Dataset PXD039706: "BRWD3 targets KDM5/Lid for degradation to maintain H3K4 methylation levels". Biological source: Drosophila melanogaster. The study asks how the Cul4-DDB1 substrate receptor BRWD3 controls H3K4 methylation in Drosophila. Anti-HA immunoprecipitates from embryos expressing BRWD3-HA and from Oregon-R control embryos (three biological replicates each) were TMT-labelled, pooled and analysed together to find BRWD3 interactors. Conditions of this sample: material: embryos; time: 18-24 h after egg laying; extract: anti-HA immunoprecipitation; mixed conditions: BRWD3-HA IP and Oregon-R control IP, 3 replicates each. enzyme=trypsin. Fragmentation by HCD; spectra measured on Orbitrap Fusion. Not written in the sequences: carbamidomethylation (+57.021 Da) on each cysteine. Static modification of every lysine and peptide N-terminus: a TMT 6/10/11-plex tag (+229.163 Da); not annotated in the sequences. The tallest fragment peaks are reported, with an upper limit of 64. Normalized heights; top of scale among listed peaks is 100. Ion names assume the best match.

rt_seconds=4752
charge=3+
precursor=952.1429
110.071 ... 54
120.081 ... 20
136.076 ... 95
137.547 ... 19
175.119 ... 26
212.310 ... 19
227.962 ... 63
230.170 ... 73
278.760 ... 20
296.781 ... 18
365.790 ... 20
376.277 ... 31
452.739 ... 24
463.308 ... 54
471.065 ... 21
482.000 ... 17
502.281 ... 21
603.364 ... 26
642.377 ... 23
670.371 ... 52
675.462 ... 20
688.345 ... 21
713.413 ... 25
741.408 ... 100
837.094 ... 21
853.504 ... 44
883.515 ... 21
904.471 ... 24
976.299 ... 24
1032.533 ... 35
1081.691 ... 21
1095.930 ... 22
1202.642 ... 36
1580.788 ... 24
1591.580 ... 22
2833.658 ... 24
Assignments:
175.119 y1 +R
603.364 y5
853.504 y7 +HI
1202.642 y10 +AYD
1580.788 y14
502.281 b3 +NTG
670.371 b5 +PA
741.408 b6 +A
904.471 b7 +Y
1032.533 b8 +Q
642.377 a5
713.413 a6
110.071 imm(H)
136.076 imm(Y)
230.170 whole tag
Best match: NTGPAAYQNQTGGYAYDHIIALMR (90%)
Elemental formula: C123[13C]4H193N34[15N]O38S; Theoretical neutral mass: 2853.4071 Da; Intensity explained: 56%; Bond coverage: 10 of 23; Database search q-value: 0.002; Protein match: RE28271p (Dmel\CG5726, Q7JRH5); Residues: 65-88; Residues whose order the peaks leave open: N1-G3, P4-A5, N9-Q10, T11-Y14, A15-D17, H18-I19, I20-M23